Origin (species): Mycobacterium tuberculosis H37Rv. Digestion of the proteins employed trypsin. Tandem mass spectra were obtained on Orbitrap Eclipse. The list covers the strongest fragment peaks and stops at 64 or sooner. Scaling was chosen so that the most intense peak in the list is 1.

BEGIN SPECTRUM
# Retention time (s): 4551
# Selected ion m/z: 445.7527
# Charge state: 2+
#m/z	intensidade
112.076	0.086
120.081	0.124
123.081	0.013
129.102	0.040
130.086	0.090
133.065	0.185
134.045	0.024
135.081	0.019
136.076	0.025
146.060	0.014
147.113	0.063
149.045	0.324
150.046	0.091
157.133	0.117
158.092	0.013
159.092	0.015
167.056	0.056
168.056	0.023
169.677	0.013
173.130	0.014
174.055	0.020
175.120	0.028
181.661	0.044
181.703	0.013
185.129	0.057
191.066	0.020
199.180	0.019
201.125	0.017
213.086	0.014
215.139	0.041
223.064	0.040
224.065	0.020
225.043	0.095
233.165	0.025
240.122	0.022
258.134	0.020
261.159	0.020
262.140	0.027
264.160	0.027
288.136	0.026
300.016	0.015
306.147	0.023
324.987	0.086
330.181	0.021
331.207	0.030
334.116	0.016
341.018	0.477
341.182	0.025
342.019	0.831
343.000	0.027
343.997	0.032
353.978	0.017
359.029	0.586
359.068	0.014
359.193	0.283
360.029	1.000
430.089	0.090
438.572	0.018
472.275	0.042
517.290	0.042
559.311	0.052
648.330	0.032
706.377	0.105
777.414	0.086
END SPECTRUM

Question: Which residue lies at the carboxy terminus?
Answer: Lysine [K].

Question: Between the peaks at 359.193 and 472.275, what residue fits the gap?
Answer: The two peaks differ by 113.082; this matches leucine or isoleucine (L/I), residue mass 113.084.

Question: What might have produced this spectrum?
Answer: {"IAFSLPDK": 0.99}

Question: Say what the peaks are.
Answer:
120.081,imm(F)
129.102,y1-H2O
130.086,y1-NH3
147.113,y1
157.133,a2
185.129,b2
262.140,y2
341.182,y3-H2O
359.193,y3
472.275,y4
559.311,y5
706.377,y6
777.414,y7

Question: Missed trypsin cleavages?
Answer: Missed sites: 0.

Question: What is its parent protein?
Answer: Triosephosphate isomerase (tpiA, P9WG43), residues 27 to 34.

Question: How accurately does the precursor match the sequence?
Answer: m/z (calc) = 445.7527; error = -0.1 ppm.